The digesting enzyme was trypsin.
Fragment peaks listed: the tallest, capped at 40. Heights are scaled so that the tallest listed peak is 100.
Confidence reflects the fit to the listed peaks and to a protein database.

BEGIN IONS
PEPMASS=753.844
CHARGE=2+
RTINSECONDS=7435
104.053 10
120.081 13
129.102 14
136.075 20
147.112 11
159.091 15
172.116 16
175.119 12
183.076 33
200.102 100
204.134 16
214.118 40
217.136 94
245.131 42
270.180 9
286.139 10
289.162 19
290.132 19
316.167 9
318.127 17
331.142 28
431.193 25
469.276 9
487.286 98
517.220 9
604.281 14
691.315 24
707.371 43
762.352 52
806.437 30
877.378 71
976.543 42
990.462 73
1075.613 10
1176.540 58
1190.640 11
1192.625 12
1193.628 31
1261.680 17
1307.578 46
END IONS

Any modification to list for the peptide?
No, there is none to report.

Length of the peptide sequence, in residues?
Number of residues: 12.

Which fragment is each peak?
| m/z | ion |
|---|---|
| 175.119 | y1 +R |
| 289.162 | y2 +N |
| 604.281 | y4 +WE |
| 691.315 | y5 +S |
| 762.352 | y6 +A |
| 877.378 | y7 +D |
| 990.462 | y8 +L |
| 1176.540 | y9 +W |
| 1307.578 | y10 +M |
| 200.102 | b2 +AQ |
| 331.142 | b3 +M |
| 517.220 | b4 +W |
| 183.076 | b2-17 |
| 290.132 | int MW-28 |
| 318.127 | int MW |
| 104.053 | imm. M |
| 159.091 | imm. W |

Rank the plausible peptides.
AQMWLDASWENR
Reliability: secure, 99%
Next best: none found